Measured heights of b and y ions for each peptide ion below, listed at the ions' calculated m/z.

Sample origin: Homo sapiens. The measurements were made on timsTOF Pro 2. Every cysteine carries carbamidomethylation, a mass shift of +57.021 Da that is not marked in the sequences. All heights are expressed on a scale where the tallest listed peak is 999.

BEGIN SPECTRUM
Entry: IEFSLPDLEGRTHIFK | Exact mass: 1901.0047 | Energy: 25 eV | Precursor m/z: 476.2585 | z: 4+
|M/Z|Intensity|label|
|:-:|:-:|:-:|
|243.134|310|b2|
|294.181|429|y2|
|390.202|473|b3|
|407.265|265|y3|
|477.234|324|b4|
|494.272|391|y8²⁺|
|544.324|559|y4|
|550.814|421|y9²⁺|
|590.318|391|b5|
|608.328|406|y10²⁺|
|645.372|190|y5|
|656.854|999|y11²⁺|
|713.396|71|y12²⁺|
|756.912|377|y13²⁺|
|858.494|350|y7|
|987.537|470|y8|
|1215.648|194|y10|
END SPECTRUM

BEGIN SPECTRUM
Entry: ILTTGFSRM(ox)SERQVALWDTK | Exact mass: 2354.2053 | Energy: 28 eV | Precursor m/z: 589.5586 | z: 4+
|M/Z|Intensity|label|
|:-:|:-:|:-:|
|227.175|493|b2|
|248.160|999|y2|
|558.812|339|y9²⁺|
|633.361|599|b6|
|698.356|607|b12²⁺|
|733.388|572|y6|
END SPECTRUM

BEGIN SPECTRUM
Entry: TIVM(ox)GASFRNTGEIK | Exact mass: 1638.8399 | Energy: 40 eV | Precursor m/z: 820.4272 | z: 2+
|M/Z|Intensity|label|
|:-:|:-:|:-:|
|260.197|798|y2|
|314.207|999|b3|
|446.261|485|y4|
|461.243|686|b4|
|589.301|380|b6|
|661.352|447|y6|
|964.521|492|y8|
|979.503|373|b9|
|1051.553|239|y9|
|1179.612|186|y11|
|1194.594|313|b11|
|1326.647|149|y12|
|1380.658|649|b13|
END SPECTRUM

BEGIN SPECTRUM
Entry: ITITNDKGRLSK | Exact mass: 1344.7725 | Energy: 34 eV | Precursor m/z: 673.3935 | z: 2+
|M/Z|Intensity|label|
|:-:|:-:|:-:|
|215.139|520|b2|
|234.145|469|y2|
|429.271|403|b4|
|560.352|492|y5|
|658.341|999|b6|
|688.446|192|y6|
|803.473|633|y7|
|917.516|713|y8|
|999.558|253|b9|
|1018.564|98|y9|
|1112.642|230|b10|
|1131.648|352|y10|
|1199.674|413|b11|
END SPECTRUM

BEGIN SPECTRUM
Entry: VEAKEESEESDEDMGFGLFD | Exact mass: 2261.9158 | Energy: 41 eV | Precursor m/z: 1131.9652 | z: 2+
|M/Z|Intensity|label|
|:-:|:-:|:-:|
|281.113|696|y2|
|394.197|779|y3|
|451.219|999|y4|
|598.287|503|y5|
|655.309|627|y6|
|786.349|496|y7|
|901.376|331|y8|
|1031.453|338|b9|
|1118.485|331|b10|
END SPECTRUM

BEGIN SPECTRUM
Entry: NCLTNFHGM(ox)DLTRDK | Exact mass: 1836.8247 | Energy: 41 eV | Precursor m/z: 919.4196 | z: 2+
|M/Z|Intensity|label|
|:-:|:-:|:-:|
|388.165|935|b3|
|519.289|999|y4|
|603.255|924|b5|
|632.373|723|y5|
|894.435|510|y7|
|951.456|957|y8|
|1088.515|765|y9|
|1235.584|457|y10|
END SPECTRUM

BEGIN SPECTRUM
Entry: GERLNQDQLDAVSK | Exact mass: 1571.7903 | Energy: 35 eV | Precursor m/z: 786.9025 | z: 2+
|M/Z|Intensity|label|
|:-:|:-:|:-:|
|234.145|432|y2|
|333.213|428|y3|
|404.250|324|y4|
|632.361|459|y6|
|698.358|225|b6|
|760.420|207|y7|
|813.385|446|b7|
|875.447|45|y8|
|1117.548|270|y10|
|1169.555|999|b10|
|1230.632|342|y11|
|1240.592|211|b11|
|1339.660|216|b12|
END SPECTRUM

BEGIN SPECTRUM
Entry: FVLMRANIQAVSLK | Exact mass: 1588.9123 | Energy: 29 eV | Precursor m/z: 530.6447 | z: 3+
|M/Z|Intensity|label|
|:-:|:-:|:-:|
|260.197|794|y2|
|446.297|937|y4|
|517.334|767|y5|
|615.853|999|y11²⁺|
|645.393|589|y6|
|672.395|740|y12²⁺|
|721.929|785|y13²⁺|
|722.411|705|b13²⁺|
|758.477|910|y7|
|945.534|285|b8|
END SPECTRUM

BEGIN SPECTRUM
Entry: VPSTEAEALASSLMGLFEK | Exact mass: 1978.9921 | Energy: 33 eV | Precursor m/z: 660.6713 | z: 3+
|M/Z|Intensity|label|
|:-:|:-:|:-:|
|419.231|698|y7²⁺|
|423.224|346|y3|
|514.251|494|b5|
|536.308|670|y4|
|585.288|534|b6|
|593.329|522|y5|
|698.363|324|y13²⁺|
|714.330|431|b7|
|724.370|715|y6|
|785.368|999|b8|
|837.454|534|y7|
|898.452|454|b9|
|924.486|579|y8|
|969.489|437|b10|
|1011.518|732|y9|
|1056.521|187|b11|
|1082.555|199|y10|
|1195.639|62|y11|
END SPECTRUM

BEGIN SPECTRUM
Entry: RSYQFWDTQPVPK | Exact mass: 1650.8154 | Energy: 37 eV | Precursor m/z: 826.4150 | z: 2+
|M/Z|Intensity|label|
|:-:|:-:|:-:|
|244.166|937|y2|
|440.287|999|y4|
|535.262|731|b4|
|669.393|793|y6|
|682.331|958|b5|
|868.410|906|b6|
|983.437|391|b7|
|1084.485|268|b8|
|1212.543|968|b9|
|1408.664|103|b11|
|1408.690|505|y11|
END SPECTRUM

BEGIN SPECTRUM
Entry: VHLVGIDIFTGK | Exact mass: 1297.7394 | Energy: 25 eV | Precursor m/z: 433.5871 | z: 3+
|M/Z|Intensity|label|
|:-:|:-:|:-:|
|237.135|913|b2|
|305.182|576|y3|
|350.219|607|b3|
|397.226|809|y7²⁺|
|449.287|398|b4|
|452.250|999|y4|
|506.309|686|b5|
|565.334|582|y5|
|619.393|349|b6|
|680.361|839|y6|
|734.420|141|b7|
|847.504|337|b8|
END SPECTRUM

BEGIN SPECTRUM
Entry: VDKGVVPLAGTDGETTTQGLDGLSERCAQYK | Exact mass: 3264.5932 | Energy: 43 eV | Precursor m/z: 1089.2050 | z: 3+
|M/Z|Intensity|label|
|:-:|:-:|:-:|
|499.287|327|b5|
|598.356|584|b6|
|606.296|999|y10²⁺|
|1115.008|905|y20²⁺|
|1211.584|258|y10|
|1334.630|597|y25²⁺|
|1384.164|754|y26²⁺|
|1462.209|521|y28²⁺|
|1478.719|446|b29²⁺|
END SPECTRUM

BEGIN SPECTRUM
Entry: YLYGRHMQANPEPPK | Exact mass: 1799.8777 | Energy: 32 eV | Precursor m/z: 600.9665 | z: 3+
|M/Z|Intensity|label|
|:-:|:-:|:-:|
|277.155|218|b2|
|341.218|984|y3|
|470.261|939|y4|
|525.253|886|b8²⁺|
|560.771|796|b9²⁺|
|567.314|819|y5|
|617.793|571|b10²⁺|
|653.341|406|b5|
|666.319|999|b11²⁺|
|730.841|721|b12²⁺|
|752.394|616|y7|
|762.872|533|y13²⁺|
|779.367|856|b13²⁺|
|790.399|571|b6|
|819.414|473|y14²⁺|
|921.440|90|b7|
|1234.579|68|b10|
END SPECTRUM